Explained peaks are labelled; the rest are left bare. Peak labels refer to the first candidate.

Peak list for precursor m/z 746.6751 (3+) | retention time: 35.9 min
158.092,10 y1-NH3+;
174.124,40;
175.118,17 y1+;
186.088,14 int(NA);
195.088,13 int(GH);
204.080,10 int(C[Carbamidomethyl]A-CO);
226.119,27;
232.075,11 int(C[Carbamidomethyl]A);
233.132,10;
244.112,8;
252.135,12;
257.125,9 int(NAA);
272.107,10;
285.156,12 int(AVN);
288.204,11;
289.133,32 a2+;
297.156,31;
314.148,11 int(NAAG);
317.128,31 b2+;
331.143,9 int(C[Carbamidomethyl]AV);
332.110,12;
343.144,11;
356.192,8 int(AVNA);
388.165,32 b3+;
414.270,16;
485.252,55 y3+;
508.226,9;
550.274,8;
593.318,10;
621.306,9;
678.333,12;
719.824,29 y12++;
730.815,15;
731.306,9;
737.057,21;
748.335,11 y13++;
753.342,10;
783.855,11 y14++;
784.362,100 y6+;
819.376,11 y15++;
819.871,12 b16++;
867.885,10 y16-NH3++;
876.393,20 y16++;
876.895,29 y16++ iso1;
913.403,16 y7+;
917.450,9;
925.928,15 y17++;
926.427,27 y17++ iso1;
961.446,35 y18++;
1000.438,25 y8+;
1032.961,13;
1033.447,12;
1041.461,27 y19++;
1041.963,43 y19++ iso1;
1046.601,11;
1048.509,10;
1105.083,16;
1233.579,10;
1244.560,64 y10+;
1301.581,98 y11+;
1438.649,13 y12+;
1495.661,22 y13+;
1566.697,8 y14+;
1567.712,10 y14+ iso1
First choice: [Carbamidomethyl]-VC[Carbamidomethyl]AVNAAGHGPFSEPSDFYR (0.75)
Observed mass: 2237.003 Da

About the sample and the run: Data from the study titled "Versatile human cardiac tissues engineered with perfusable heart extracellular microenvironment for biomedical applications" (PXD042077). The sample originates from Sus scrofa domesticus. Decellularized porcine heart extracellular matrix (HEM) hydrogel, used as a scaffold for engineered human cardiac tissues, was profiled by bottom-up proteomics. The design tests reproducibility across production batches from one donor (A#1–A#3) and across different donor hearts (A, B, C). Protease: trypsin. Instrument: Q Exactive HF (fragmentation by HCD).